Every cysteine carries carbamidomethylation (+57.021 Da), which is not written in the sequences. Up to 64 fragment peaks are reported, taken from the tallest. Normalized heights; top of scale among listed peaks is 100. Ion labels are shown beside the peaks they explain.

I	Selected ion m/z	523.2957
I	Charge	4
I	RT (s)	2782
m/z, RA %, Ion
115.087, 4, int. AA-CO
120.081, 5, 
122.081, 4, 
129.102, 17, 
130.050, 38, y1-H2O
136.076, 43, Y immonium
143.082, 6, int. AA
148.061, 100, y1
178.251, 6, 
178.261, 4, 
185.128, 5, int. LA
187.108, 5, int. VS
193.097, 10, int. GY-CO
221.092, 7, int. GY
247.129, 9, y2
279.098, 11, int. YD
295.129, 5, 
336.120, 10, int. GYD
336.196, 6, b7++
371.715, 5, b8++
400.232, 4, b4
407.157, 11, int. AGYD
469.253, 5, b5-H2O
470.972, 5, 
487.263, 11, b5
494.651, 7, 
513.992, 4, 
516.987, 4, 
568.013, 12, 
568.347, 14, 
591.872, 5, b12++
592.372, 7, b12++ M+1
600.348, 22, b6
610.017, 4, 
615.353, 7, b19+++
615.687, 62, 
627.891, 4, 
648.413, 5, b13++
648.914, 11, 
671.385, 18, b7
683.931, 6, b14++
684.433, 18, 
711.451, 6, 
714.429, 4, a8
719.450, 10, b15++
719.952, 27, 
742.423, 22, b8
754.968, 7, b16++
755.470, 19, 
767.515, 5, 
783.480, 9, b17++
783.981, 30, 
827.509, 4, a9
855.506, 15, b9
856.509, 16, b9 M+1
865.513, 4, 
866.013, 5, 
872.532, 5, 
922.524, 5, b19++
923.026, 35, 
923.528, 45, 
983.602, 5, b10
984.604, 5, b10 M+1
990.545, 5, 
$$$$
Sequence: RSGVSLAALKKALAAAGYDVE
Estimated confidence: firm, 99%
Molecular formula: C92H156N26O29 | Share of listed intensity explained: 55% | Backbone bonds with an ion: 15 of 20 | Observed mass: 2089.154 Da | Residues the ladder does not order: R1-V4, K11-A12, Y18-D19

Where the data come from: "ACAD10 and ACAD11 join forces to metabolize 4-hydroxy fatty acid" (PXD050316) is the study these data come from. The sample analysed here came from Homo sapiens. Sample conditions: material: cell lysate affinity pull-down; extract: anti-HA pull-down. Cleaved with Glu-C. Run on Orbitrap Fusion Lumos, fragmented with HCD.